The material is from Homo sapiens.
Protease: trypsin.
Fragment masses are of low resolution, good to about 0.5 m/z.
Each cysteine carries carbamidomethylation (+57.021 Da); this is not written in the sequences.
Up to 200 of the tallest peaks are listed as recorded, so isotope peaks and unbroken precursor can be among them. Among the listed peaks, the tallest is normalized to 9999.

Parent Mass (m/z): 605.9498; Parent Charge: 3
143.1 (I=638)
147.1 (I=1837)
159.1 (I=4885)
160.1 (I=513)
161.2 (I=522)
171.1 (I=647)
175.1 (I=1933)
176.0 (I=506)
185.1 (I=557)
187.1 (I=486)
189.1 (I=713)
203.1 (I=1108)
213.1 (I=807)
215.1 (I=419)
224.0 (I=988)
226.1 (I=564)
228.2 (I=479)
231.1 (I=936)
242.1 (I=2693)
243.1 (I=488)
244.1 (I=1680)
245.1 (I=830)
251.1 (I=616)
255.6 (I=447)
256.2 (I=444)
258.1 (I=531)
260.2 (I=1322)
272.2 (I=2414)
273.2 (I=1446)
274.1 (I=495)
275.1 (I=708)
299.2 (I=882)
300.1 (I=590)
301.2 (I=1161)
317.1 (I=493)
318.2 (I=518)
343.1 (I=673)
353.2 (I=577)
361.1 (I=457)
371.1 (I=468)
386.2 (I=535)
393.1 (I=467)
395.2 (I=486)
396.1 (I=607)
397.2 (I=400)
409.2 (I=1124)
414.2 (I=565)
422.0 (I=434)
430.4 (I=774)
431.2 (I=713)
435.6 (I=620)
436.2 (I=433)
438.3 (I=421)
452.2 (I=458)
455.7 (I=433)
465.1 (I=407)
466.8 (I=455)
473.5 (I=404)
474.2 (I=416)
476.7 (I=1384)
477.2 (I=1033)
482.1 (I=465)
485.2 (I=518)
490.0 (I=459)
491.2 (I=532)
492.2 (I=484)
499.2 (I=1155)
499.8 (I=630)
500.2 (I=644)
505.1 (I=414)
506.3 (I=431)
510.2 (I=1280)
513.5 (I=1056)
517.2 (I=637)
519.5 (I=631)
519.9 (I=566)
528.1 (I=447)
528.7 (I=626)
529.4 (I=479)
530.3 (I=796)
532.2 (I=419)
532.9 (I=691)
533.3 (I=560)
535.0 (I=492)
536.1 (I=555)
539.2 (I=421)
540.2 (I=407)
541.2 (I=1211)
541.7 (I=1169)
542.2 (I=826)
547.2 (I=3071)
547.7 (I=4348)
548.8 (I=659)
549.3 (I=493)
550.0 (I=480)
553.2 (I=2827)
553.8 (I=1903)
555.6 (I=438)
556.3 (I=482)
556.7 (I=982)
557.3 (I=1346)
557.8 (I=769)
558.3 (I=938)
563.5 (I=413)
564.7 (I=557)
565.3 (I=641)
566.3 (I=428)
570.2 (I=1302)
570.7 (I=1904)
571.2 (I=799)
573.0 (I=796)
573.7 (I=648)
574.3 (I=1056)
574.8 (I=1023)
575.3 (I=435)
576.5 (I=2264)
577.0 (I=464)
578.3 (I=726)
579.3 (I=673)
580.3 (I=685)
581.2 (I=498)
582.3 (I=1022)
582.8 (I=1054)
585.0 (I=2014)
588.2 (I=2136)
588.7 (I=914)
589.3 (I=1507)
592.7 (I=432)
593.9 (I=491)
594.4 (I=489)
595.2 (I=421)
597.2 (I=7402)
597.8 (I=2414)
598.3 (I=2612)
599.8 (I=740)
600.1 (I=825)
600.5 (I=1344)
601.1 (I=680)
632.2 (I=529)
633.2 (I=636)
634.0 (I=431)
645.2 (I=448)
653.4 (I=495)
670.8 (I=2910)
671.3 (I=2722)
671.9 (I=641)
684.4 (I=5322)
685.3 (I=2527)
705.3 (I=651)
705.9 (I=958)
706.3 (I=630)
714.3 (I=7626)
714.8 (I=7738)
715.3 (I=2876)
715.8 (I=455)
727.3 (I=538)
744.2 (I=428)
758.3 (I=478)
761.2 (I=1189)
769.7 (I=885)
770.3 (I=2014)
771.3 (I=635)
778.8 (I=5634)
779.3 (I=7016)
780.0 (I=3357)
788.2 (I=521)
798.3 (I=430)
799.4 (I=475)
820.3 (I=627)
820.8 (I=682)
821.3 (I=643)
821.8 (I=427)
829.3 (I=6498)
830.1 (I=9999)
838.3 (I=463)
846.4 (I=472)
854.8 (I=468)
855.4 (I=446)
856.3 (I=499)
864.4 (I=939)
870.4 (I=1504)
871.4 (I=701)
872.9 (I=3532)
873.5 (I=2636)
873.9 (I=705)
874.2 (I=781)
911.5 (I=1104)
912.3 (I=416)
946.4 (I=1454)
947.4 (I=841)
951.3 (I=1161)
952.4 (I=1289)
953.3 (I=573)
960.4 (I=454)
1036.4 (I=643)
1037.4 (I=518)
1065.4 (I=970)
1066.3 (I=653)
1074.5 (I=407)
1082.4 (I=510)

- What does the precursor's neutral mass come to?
  The neutral mass is 1814.828 Da, from (m/z − 1.00728) × 3.

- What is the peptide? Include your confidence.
  ASTESGRQEWSSTHPR (very high)

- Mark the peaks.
  175.1 (y1) | 260.2 (b3) | 272.2 (y2) | 299.2 (y5++) | 409.2 (y3) | 510.2 (y4) | 597.2 (y5) | 600.1 (parent-H2O+++) | 670.8 (y11++) | 684.4 (y6) | 685.3 (y6 13C) | 714.8 (y12++) | 779.3 (y13++) | 829.3 (y14++) | 870.4 (y7) | 871.4 (y7 13C) | 872.9 (y15++) | 946.4 (b9) | 947.4 (b9 13C)

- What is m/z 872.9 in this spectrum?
  What appears at m/z 872.9 is y15++, namely the last 15 residues (STESGRQEWSSTHPR), charge 2+.

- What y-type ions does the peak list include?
  y1, y2, y3, y4, y5, y6, y7, y11, y12, y13, y14 and y15.

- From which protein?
  Cornulin (CRNN, Q9UBG3), residues 408 to 423.